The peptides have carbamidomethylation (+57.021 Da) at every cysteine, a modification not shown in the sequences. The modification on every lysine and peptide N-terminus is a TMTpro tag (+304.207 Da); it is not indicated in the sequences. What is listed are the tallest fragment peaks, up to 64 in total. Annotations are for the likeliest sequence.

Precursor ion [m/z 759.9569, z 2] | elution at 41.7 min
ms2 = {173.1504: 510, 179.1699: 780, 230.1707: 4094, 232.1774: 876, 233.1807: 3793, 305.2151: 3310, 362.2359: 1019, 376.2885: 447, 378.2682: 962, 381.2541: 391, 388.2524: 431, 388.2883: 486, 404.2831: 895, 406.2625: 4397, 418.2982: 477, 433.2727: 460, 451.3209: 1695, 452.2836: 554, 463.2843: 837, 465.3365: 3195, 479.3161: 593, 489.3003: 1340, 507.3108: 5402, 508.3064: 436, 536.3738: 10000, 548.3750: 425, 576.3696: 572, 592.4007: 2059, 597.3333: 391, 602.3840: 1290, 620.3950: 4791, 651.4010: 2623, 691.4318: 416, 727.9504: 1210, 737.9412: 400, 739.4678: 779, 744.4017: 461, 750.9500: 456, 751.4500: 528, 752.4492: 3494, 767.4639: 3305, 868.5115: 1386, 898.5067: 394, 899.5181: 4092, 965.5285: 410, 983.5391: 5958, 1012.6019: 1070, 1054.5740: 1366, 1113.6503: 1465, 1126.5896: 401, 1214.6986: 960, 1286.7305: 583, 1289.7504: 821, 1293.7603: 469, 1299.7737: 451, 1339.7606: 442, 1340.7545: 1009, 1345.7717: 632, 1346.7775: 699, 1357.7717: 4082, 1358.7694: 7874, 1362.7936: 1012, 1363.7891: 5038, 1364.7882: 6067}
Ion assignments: nothing assigned
First choice: unassigned

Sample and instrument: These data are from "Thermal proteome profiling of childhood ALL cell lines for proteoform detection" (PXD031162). The sample material stems from Homo sapiens. The sample: material: cells; health: childhood B cell precursor acute lymphoblastic leukemia; extract: soluble protein after heat treatment; fraction: 56. The protein sample was treated with trypsin for digestion. Instrument: Q Exactive HF (fragmentation by HCD).